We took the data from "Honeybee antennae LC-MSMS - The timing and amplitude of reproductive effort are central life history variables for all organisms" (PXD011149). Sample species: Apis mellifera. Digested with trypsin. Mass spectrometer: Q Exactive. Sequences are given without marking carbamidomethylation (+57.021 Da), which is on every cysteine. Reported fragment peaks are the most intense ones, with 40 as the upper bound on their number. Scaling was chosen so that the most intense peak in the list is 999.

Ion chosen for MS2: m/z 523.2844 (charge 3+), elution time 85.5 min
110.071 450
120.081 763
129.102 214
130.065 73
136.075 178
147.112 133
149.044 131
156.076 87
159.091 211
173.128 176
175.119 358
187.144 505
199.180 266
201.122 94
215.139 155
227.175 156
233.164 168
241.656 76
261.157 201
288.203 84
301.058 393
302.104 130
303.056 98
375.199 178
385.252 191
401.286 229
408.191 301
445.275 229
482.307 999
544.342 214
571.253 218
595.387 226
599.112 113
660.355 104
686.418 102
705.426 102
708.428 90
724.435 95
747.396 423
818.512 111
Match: TISIADGWELPPLR [90%]
Modifications: none
Formula: C72H114N18O21
Mass error: -5.9 ppm
Explained intensity: 32%
Backbone bonds with an ion: 7 of 13
From protein: PRA1 family protein (410130, A0A7M7GAF2)
Residues: 4-17
Observed mass: 1566.831 Da
Residues the ladder does not order: T1-I2, S3-W8
Fragment ions: 175.119 is y1; 288.203 is y2; 385.252 is y3; 482.307 is y4; 241.656 is y4(2+); 595.387 is y5; 724.435 is y6; 215.139 is b2; 187.144 is a2; 159.091 is immonium W